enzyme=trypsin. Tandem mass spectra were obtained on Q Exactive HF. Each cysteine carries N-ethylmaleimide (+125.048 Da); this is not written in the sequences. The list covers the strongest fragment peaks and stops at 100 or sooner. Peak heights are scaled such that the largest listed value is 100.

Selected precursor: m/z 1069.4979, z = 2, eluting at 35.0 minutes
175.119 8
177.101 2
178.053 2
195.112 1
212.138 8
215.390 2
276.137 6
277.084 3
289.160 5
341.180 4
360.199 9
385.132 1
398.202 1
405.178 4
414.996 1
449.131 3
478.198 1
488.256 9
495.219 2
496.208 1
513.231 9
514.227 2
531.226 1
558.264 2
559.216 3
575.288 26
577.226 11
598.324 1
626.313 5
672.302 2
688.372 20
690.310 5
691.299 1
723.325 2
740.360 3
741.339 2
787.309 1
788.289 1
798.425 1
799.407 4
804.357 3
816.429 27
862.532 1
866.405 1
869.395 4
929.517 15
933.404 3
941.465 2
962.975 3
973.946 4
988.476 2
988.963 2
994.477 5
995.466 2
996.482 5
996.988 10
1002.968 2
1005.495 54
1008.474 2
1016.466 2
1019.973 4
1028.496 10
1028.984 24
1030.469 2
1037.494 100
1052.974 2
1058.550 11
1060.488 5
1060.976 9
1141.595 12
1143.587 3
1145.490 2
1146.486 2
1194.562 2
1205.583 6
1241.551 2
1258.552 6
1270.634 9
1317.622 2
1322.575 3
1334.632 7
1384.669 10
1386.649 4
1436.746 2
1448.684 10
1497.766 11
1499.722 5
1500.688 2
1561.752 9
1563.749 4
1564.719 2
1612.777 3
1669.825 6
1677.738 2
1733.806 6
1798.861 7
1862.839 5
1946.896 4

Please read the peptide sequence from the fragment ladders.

For the precursor at m/z 1069.4979 in charge state 2+, the neutral mass is 2136.981 Da.

y-ion series, C-terminus onward, starting at 19.018 (water plus a proton):
y1 175.119: +156.101 = R
y2 289.160: +114.041 = N
y3 360.199: +71.039 = A
y4 488.256: +128.057 = Q
y5 575.288: +87.032 = S
y6 688.372: +113.084 = L/I
y7 816.429: +128.057 = Q
y8 929.517: +113.088 = L/I
y9 1058.550: +129.033 = E
y10 1205.583: +147.033 = M(+15.99)
y11 1334.632: +129.049 = E
y12 1448.684: +114.052 = N
y13 1561.752: +113.068 = L/I
y15 1733.806: +172.054 = possibly D + G
y16 1862.839: +129.033 = E
Going from the last y ion to the whole peptide (MH+): 275.15 = possibly F + K, or K + M(+15.99)

b fragments, read from the N-terminus, starting with one proton (1.007):
b2 276.137: +275.130 = possibly F + Q, or K + M(+15.99)
b3 405.178: +129.041 = E
b5 577.226: +172.048 = possibly D + G
b6 690.310: +113.084 = L/I
b7 804.357: +114.047 = N
b8 933.404: +129.047 = E
b? 1322.575: +389.171 = a gap, not read here

These singly charged ions give only part of the sequence: [gap 275.130]E[gap 172.048]LNEM[+15.9949]ELQLSQANR. L stands for leucine or isoleucine, which have the same mass.

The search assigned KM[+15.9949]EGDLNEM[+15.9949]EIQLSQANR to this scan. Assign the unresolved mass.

Gap 275.130 -> KM[+15.9949] (275.130)
Gap 172.048 -> GD (172.048)
Peptide mass: 2136.978 Da (calculated).

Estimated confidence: confident, 99%
Ion assignments:
| m/z | ion |
|---|---|
| 1037.49 | precursor-CH4SO^2 |
| 816.43 | y7 |
| 575.29 | y5 |
| 688.37 | y6 |
| 929.52 | y8 |
| 1141.60 | y10-CH4SO |
| 1497.77 | y13-CH4SO |
| 577.23 | b5 |
| 1058.55 | y9 |
| 1384.67 | y12-CH4SO |
| 1448.68 | y12 |
| 1561.75 | y13 |
| 360.20 | y3 |
| 488.26 | y4 |
| 1270.63 | y11-CH4SO |
| 1060.98 | precursor-NH3^2 |
| 513.23 | b5-CH4SO |
| 212.14 | b2-CH4SO |
| 175.12 | y1 |
| 1334.63 | y11 |
| 1798.86 | y16-CH4SO |
| 276.14 | b2 |
| 1205.58 | y10 |
| 1258.55 | b11-CH4SO |
| 1733.81 | y15 |
| 626.31 | b6-CH4SO |
| 690.31 | b6 |
| 289.16 | y2 |
| 1060.49 | precursor-H2O^2 |
| 1862.84 | y16 |
| 405.18 | b3 |
| 869.40 | b8-CH4SO |
| 799.41 | y7-NH3 |
| 341.18 | b3-CH4SO |
| 1322.58 | b11 |
| 740.36 | b7-CH4SO |
| 933.40 | b8 |
| 559.22 | b5-H2O |
| 1612.78 | y14-CH4SO |
| 804.36 | b7 |
| 449.13 | int(M[+15.9949]EGD) |
| 558.26 | y5-NH3 |
| 1317.62 | y11-NH3 |
| 672.30 | b6-H2O |
| 798.43 | y7-H2O |
| 398.20 | b4-CH4SO |